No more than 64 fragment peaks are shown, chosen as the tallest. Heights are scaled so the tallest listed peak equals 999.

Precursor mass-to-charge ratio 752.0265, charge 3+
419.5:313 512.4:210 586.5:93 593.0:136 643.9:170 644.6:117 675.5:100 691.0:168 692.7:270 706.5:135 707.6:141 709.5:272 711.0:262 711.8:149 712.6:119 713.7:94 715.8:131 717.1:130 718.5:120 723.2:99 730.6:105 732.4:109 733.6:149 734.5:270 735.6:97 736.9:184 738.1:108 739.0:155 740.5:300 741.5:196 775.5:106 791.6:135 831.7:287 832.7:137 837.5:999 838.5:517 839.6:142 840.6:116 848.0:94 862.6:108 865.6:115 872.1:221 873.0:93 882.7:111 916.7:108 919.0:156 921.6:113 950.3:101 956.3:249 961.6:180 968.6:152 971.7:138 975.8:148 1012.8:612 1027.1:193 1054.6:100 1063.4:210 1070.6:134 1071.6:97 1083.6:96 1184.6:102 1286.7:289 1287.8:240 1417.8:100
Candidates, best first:
1. AVEIVAQEMVTDMPSTFEEK | firm
Chemical formula: C97H156N22O35S2
Intensity explained: 42%
Bonds covered: 9 of 19
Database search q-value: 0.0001
Precursor neutral mass: 2253.058 Da
Stretches of unproven order: A1-I4, A6-M9, S15-E19
Ions assigned:
* 419.5 = y7²⁺
* 512.4 = b5
* 586.5 = b11²⁺
* 593.0 = y10²⁺
* 643.9 = b12²⁺
* 709.5 = b13²⁺
* 740.5 = y6
* 837.5 = y7
* 838.5 = y7 13C
* 872.1 = y15²⁺
* 916.7 = b17-H2O²⁺
* 921.6 = y16²⁺
* 968.6 = y8
* 971.7 = b9
* 1054.6 = b19²⁺
* 1070.6 = b10
* 1071.6 = b10 13C
* 1083.6 = y9
* 1184.6 = y10
* 1286.7 = b12
* 1287.8 = b12 13C
* 1417.8 = b13

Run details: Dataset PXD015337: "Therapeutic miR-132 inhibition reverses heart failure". organism=Rattus norvegicus. Recorded for this sample: material: neonatal rat cardiomyocytes, membrane protein fraction. Protein digestion was performed with trypsin. MS/MS acquired on Orbitrap Fusion Lumos. Fragment masses are of low resolution, good to about 0.5 m/z.